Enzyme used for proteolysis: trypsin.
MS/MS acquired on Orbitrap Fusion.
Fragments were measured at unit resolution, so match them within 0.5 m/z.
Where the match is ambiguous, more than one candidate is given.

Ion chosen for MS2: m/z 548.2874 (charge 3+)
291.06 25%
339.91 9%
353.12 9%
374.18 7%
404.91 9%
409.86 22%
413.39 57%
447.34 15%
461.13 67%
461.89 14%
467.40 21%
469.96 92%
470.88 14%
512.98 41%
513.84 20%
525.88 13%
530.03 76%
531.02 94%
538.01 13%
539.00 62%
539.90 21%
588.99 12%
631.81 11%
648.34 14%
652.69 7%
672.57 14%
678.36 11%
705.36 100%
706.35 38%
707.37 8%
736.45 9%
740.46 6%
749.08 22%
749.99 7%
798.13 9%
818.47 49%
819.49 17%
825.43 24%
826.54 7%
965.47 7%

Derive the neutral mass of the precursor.
Mass (neutral) 1641.840 Da, computed as (m/z − 1.00728) × 3.

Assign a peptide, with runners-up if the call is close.
RVPNPNFLGNC[+57.0215]NIK (99%)

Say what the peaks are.
339.91 -> b6++ | 353.12 -> b3 or y6++ | 374.18 -> y3 | 409.86 -> y7++ | 413.39 -> b7++ | 467.40 -> b4 | 469.96 -> b8++ | 588.99 -> y10++ | 648.34 -> y5 | 678.36 -> b6 | 705.36 -> y6 | 706.35 -> y6 iso1 | 749.08 -> b13++ | 818.47 -> y7 | 819.49 -> y7 iso1 | 825.43 -> b7 | 826.54 -> b7 iso1 | 965.47 -> y8

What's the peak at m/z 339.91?
The annotation at m/z 339.91 is b6++, which stands for the first 6 residues (RVPNPN), charge 2+.

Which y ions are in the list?
y3, y5, y6, y7, y8 and y10.

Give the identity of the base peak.
The annotation at m/z 705.36 is y6, which stands for the last 6 residues (GNCNIK), charge 1+.